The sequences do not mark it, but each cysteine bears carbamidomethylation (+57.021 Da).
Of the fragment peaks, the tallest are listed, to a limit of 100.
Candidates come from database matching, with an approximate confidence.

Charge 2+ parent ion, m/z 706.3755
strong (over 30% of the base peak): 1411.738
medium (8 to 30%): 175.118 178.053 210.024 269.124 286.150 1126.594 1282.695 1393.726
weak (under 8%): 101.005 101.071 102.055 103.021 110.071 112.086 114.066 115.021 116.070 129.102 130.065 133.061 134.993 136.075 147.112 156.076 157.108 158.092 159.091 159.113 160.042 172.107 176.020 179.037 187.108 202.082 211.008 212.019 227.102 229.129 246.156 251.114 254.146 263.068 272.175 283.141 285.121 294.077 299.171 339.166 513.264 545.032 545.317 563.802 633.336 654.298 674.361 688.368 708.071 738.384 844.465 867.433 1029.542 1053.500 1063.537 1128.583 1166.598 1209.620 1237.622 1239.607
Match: Q[Deamidated]RPGQGLEWIAR
Probability correct: 0.99
Modified residues: deamidation on Q1
Intensity explained: 66%
Backbone bonds with an ion: 9 of 11
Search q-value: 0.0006
Identified fragments:
| m/z | ion |
|---|---|
| 1411.74 | precursor |
| 1126.59 | y10 |
| 269.12 | b2-NH3 |
| 1282.70 | y11 |
| 175.12 | y1 |
| 286.15 | b2 |
| 867.43 | b8 |
| 159.09 | imm. W |
| 563.80 | y10^2+ |
| 545.32 | y4 |
| 844.47 | y7 |
| 299.17 | int QGL |
| 283.14 | int PGQ |
| 158.09 | y1-NH3 |
| 1053.50 | b9 |
| 633.34 | y11-NH3^2+ |
| 1029.54 | y9 |
| 229.13 | y2-NH3 |
| 102.06 | a1 |
| 674.36 | y5 |
| 246.16 | y2 |
| 1237.62 | b11 |
| 101.07 | imm. Q |
| 738.38 | b7 |
| 1166.60 | b10 |
| 112.09 | imm. R-NH3 |
| 157.11 | y1-H2O |

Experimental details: organism=Mus musculus. Conditions of this sample: strain: C57BL/6J; material: testis; time: 8 weeks of age; extract: calmodulin immunoprecipitation eluate. Protease used: trypsin. Instrument for these spectra: Q Exactive HF. Fragment peaks have been charge-reduced to 1+ wherever their charge could be determined.